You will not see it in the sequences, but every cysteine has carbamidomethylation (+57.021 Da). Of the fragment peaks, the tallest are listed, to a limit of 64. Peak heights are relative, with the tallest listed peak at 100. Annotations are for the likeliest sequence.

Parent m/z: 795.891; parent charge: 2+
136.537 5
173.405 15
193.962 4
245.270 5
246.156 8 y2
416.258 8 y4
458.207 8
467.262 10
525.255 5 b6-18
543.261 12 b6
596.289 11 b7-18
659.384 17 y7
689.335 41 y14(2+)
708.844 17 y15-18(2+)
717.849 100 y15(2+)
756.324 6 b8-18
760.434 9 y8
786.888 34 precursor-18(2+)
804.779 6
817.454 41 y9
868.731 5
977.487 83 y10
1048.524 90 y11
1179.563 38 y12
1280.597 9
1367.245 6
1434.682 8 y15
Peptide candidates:
* GVGPTMACGTGSVAVAR: very strong, 99%
Explained intensity: 88%; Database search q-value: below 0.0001; Protein match: Multifunctional fusion protein (miaA, A0A0D8FYH2)

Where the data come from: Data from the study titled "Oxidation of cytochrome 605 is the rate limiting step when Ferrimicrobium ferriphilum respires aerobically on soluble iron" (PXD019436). The material is from Ferrimicrobium acidiphilum DSM 19497. The study asks which respiratory proteins let the acidophilic actinobacterium Ferrimicrobium acidiphilum oxidise extracellular ferrous iron, combining in situ absorbance kinetics on intact cells with genomic and proteomic analysis. For the proteome, a single cell pellet was digested and fractionated offline into 12 fractions, each analysed by LC-MS/MS. Recorded for this sample: strain: DSM 19497; material: cells. Digested with trypsin. MS2 spectra: HCD, acquired on Orbitrap Fusion.